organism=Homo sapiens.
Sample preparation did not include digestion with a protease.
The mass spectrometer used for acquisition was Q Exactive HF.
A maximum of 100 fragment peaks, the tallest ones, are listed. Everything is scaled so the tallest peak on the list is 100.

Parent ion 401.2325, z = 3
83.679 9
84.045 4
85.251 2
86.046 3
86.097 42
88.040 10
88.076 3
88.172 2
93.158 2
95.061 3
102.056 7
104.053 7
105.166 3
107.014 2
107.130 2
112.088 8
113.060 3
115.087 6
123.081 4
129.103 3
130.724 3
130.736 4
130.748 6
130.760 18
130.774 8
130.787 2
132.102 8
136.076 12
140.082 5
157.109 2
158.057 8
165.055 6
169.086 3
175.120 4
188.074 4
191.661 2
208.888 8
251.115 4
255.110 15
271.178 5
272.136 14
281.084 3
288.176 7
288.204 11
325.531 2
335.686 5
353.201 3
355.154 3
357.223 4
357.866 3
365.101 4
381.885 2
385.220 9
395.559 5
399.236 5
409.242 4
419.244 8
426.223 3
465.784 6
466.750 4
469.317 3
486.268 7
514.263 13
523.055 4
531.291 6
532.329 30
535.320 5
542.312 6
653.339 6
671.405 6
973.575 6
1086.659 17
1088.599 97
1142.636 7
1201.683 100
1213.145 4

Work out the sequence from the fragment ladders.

The precursor appears at m/z 401.2325 with charge 3+; its neutral mass is 1200.676 Da.

Stepping through the y ions from the C-terminus, beginning from water plus a proton (19.018):
y1 132.102: +113.084 = L/I
y2 288.204: +156.102 = R
y4 532.329: +244.125 = a gap consistent with F + P, or L/I + M
y(n) 1086.659: +554.330 = an unread stretch
Remainder from the last y ion to MH+: 115.02 = D

b ladder (N-terminus first), start = proton (1.007):
b2 272.136: +271.129 = a gap consistent with D + R
b3 385.220: +113.084 = L/I
b4 514.263: +129.043 = E

Joining the ladders at b 272.136 and y 1086.659: 156.10 = R
Joining the ladders at b 514.263 and y 532.329: 156.10 = R

So far the sequence reads DRLER<gap 244.125>RL, with masses in place of the unread parts. Each L may be isoleucine.

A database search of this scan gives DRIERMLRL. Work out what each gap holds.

244.125 = ML (calculated 244.125)
The peptide's calculated mass is 1200.676 Da.

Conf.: 0.99
Ions assigned: prec (1201.68) | immonium L/I (86.10) | y4 (532.33) | y8 (1086.66) | b2-17 (255.11) | b2 (272.14) | b4 (514.26) | y2 (288.20) | a1 (88.04) | b3 (385.22) | immonium R-17 (112.09) | y1 (132.10) | a4 (486.27) | immonium E (102.06) | immonium M (104.05) | y5-17 (671.41) | y7^2+ (465.78) | b5-17 (653.34) | prec-17^3+ (395.56) | b5^2+ (335.69) | int RIE (399.24) | y8-17^2+ (535.32) | y2-17 (271.18) | y6^2+ (409.24) | a3 (357.22) | immonium E-18 (84.05)